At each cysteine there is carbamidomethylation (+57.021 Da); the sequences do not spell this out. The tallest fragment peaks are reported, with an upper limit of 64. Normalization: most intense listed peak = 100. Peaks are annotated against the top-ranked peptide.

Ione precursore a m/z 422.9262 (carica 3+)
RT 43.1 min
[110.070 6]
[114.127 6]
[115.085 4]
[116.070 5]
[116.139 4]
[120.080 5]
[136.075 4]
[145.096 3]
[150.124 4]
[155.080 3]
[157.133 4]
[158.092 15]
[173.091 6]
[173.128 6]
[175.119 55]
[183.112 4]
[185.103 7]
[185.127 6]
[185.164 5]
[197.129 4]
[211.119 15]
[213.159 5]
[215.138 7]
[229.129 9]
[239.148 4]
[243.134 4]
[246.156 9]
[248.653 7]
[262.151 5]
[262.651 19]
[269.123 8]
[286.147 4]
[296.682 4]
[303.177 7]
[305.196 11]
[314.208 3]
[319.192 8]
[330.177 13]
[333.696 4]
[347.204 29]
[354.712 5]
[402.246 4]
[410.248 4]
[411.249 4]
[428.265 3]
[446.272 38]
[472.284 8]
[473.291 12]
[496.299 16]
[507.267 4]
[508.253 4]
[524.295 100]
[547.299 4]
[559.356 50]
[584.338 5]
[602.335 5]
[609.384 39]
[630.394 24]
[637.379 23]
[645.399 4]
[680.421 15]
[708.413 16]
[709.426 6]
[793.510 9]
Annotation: 175.119 is y1+ | 246.156 is y2+ | 347.204 is y3+ | 446.272 is y4+ | 559.356 is y5+ | 630.394 is y6+ | 410.248 is b4+ | 524.295 is b5+ | 262.651 is b5++ | 637.379 is b6+ | 319.192 is b6++ | 708.413 is b7+ | 354.712 is b7++ | 411.249 is b8++ | 158.092 is y1-NH3+ | 229.129 is y2-NH3+ | 330.177 is y3-NH3+ | 428.265 is y4-H2O+ | 239.148 is b2-NH3+ | 120.080 is b2-NH3++ | 507.267 is b5-NH3+ | 402.246 is b8-H2O++ | 496.299 is a5+ | 609.384 is a6+ | 680.421 is a7+ | 145.096 is int(TA-CO) | 155.080 is int(PG) | 157.133 is int(IA-CO) | 173.091 is int(TA) | 185.127 is int(IA) | 185.164 is int(LV-CO) | 213.159 is int(LV) | 269.123 is int(PGN) | 314.208 is int(LVT)
Suggested sequence: AR[Dimethyl]PGNIALVTAR
Confidence in the match: moderate, 80%
Runners-up: other [very low, 20%]
Precursor neutral mass: 1265.757 Da

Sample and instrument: The sample was prepared from Mus musculus. Sample conditions: strain: C57BL/6; material: primary cortical neurons (embryonic, 7 days in vitro); medium: neurobasal medium with B27; extract: N-terminal peptide enrichment (TAILS); fraction: fraction 2. Proteins were subjected to digestion with trypsin. Instrument: LTQ Orbitrap, HCD.